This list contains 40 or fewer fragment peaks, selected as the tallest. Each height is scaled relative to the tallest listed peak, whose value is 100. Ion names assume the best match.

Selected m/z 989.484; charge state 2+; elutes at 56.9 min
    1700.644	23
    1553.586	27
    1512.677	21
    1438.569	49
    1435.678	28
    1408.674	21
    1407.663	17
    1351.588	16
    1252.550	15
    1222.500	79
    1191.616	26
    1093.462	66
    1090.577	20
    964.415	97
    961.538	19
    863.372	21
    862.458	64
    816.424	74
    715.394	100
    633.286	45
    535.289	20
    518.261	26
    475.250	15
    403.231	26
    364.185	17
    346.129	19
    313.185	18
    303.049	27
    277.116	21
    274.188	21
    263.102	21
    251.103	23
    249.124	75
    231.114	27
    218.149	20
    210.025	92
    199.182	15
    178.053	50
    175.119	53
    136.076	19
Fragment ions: 218.15 y2 +AK, 715.39 y7, 862.46 y8 +F, 961.54 y9 +V, 1090.58 y10 +E, 1191.62 y11 +T, 1435.68 y13 +DE, 313.19 b3 +LAQ
ID: LAQETDETEVFPAETVAK [0.90]
Elemental formula: C86H136N20O33
Monoisotopic mass: 1976.9579 Da
Bond coverage: 8 of 17
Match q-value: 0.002
Observed mass: 1976.953 Da
Peptide ends: one end was not made by the enzyme

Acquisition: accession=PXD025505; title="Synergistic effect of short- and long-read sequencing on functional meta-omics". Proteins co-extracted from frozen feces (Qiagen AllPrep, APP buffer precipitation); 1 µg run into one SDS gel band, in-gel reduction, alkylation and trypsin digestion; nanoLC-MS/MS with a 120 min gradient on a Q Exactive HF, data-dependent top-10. Sample details: organism: human gut metagenome; material: feces; clinical group: healthy; extract: protein fraction from sequential DNA/RNA/protein extraction, in-gel tryptic digest. Digest: trypsin. Measured on Q Exactive HF.